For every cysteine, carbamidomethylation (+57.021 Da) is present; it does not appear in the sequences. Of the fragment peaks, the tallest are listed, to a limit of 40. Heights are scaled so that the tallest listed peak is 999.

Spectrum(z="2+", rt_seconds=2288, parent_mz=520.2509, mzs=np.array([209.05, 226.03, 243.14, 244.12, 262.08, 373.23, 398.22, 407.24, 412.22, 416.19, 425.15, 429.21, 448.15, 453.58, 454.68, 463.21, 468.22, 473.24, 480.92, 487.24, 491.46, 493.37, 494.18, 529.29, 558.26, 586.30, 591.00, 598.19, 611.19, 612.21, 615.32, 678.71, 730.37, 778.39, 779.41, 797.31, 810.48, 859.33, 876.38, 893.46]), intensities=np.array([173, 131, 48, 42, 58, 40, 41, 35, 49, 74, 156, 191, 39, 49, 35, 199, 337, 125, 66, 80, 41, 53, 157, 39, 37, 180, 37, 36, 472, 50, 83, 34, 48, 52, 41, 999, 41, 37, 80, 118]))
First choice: NKWWYDK
Conf.: confident
PTMs: none
Formula: C51H66N12O12
Theoretical neutral mass: 1038.4923 Da
Precursor mass error: -4.9 ppm
Explained intensity: 60%
Bond coverage: 6 of 6
Observed mass: 1038.487 Da
Interpreted peaks: y5 797.31, y4 611.19, y6++ 463.21, b3 429.21, y3 425.15, b2-NH3 226.03, b6 893.46, b4 615.32, b6-NH3 876.38, y2 262.08, b5 778.39, y4 isotope 612.21, b3-NH3 412.22, b2 243.14, b4-NH3 598.19, y3-H2O 407.24

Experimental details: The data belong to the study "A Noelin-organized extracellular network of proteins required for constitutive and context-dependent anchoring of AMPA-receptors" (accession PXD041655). Species in the dataset: Mus musculus and Rattus norvegicus. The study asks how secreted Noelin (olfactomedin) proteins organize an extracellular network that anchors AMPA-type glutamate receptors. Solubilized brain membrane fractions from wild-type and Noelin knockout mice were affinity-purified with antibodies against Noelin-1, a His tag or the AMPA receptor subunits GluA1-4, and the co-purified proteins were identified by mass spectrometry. Sample conditions: method: Orbitrap Elite, nanoLC-MS/MS, CID top-10, positive; genotype: wild type; treatment: affinity purification with anti-GluA1-4 antibody mix. Digestion: trypsin. Ions fragmented via CID. The fragment scans are low resolution (about ±0.5 m/z).